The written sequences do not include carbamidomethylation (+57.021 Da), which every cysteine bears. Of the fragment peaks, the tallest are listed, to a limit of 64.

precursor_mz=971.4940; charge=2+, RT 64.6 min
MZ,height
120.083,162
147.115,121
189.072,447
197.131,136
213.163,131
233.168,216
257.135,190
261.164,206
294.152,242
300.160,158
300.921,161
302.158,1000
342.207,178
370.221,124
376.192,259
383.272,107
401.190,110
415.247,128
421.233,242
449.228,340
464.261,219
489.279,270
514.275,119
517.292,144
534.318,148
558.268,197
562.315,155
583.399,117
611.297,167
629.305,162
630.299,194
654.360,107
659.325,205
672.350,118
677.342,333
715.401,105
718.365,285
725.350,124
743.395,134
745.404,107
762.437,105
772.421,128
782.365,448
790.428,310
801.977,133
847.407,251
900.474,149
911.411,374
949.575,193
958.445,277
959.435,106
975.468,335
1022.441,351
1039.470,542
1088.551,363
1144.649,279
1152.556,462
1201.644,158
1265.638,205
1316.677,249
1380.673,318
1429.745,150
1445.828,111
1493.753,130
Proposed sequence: GMLFLDLIQEGNM(+15.99)GLM(+15.99)K (confidence 0.99)
Modifications: oxidation on M13 and oxidation on M16; Elemental formula: C84H140N20O26S3; Theoretical neutral mass: 1940.9410 Da; Precursor mass error: +16.7 ppm; Cleavages seen: 14 of 16; Taxon: Brochothrix thermosphacta; Residues the ladder does not order: G1-M2, G14-L15
Annotation: 120.08 is imm(F), 147.12 is y1, 189.07 is b2, 233.17 is internal LF-CO, 261.16 is internal LF, 294.15 is y2, 302.16 is b3, 342.21 is internal LDL, 376.19 is internal FLD, 421.23 is a4, 449.23 is b4, 464.26 is y4, 489.28 is internal LFLD, 534.32 is a5, 562.32 is b5, 611.30 is y5, 659.33 is b6-H2O, 677.34 is b6, 718.37 is y7-CH4SO, 725.35 is y6, 762.44 is a7, 772.42 is b7-H2O, 782.37 is y7, 790.43 is b7, 847.41 is y8-CH4SO, 911.41 is y8, 975.47 is y9-CH4SO, 1022.44 is y9-NH3, 1039.47 is y9, 1088.55 is y10-CH4SO, 1152.56 is y10, 1201.64 is y11-CH4SO, 1265.64 is y11, 1316.68 is y12-CH4SO, 1380.67 is y12, 1493.75 is y13

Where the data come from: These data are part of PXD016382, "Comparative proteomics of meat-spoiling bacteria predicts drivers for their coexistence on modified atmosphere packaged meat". Recorded for this sample: material: bacterial cells; medium: meat simulation medium; time: exponential growth phase. The proteins underwent trypsin digestion. For these measurements the instrument was Q Exactive HF-X and fragmentation was done by HCD.